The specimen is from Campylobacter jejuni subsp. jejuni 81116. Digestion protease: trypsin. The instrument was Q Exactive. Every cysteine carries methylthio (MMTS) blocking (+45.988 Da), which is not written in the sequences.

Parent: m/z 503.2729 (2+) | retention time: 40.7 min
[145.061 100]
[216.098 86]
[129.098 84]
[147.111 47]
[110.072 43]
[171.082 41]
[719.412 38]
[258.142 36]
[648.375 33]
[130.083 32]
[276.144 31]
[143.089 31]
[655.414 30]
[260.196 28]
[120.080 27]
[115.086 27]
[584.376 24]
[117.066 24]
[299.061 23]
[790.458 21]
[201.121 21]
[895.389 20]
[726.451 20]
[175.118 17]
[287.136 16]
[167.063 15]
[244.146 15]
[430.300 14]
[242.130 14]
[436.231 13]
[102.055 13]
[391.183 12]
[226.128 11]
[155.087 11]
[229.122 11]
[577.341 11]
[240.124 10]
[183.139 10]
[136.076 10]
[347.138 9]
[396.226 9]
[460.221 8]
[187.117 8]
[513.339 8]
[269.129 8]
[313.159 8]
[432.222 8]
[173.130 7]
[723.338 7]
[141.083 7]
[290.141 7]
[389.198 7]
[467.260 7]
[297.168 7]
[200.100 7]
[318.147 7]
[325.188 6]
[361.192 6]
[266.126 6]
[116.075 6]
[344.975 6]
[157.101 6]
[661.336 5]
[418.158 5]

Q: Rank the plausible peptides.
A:
  SGAAAAM[+15.9949]GIIK (prob. 0.99)

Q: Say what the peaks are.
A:
145.061 b(2)
216.098 b(3)
147.111 y(1)
719.412 y(7)
648.375 y(6)
655.414 y(7)-64
260.196 y(2)
584.376 y(6)-64
117.066 a(2)
790.458 y(8)
726.451 y(8)-64
287.136 b(4)
430.300 y(4)
577.341 y(5)
347.138 internal AAM[+15.9949]G
513.339 y(5)-64
269.129 b(4)-18
318.147 internal M[+15.9949]GI

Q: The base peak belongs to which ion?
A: m/z 145.061: b(2), the first 2 residues (SG), charge 1+.

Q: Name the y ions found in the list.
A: y1, y2, y4, y5, y6, y7 and y8.

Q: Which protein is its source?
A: Probable cytosol aminopeptidase (pepA, Q9PP04), residues 269 to 279.

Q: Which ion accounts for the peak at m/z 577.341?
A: At m/z 577.341: y(5), corresponding to the last 5 residues (MGIIK), charge 1+.